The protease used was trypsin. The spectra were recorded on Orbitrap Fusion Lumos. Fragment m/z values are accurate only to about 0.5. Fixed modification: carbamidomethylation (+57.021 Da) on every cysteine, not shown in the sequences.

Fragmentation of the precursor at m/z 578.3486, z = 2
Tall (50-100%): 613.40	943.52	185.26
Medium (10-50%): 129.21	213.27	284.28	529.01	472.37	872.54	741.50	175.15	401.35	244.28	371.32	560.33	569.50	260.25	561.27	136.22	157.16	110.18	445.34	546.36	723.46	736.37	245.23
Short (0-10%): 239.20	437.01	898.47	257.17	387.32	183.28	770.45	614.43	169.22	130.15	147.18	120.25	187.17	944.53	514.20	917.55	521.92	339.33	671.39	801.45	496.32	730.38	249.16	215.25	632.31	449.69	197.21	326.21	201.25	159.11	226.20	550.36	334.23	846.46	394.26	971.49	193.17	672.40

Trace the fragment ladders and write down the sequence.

A precursor at m/z 578.3486 with charge 2+ means a neutral mass of 1154.683 Da.

y ions, from the C-terminus, starting at water plus a proton (19.018):
y1 175.15: +156.13 = R
y3 401.35: +226.20 = a gap that could be E + P, or L/I + L/I
y5 613.40: +212.05 = a gap that could be D + P, or L/I + V
y6 741.50: +128.10 = K/Q
y7 872.54: +131.04 = M
y8 943.52: +70.98 = A
Remaining mass between the last y ion and MH+: 212.17 = a gap that could be D + P, or L/I + V

In the b series, reading runs from the N-terminus and begins at a proton (1.007):
b2 213.27: +212.26 = a gap that could be D + P, or L/I + V
b3 284.28: +71.01 = A

Result: [gap 212.26]AM(K/Q)[gap 212.05][gap 226.20]R, incomplete where a mass is shown.

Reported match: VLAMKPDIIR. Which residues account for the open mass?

VL accounts for the 212.26 gap (calc. 212.152).
PD accounts for the 212.05 gap (calc. 212.080).
II accounts for the 226.20 gap (calc. 226.168).
Calculated mass 1154.685 Da; observed 1154.683 Da.

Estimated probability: 99%
Annotation: y1-H2O 157.16 | y1 175.15 | a2 185.26 | b2 213.27 | b3 284.28 | y6 2+ 371.32 | a4 387.32 | y3 401.35 | y7 2+ 437.01 | y8 2+ 472.37 | y9 2+ 529.01 | p-H2O 2+ 569.50 | y5 613.40 | y5 13C 614.43 | y6-H2O 723.46 | y6 741.50 | y7 872.54 | y8 943.52 | y8 13C 944.53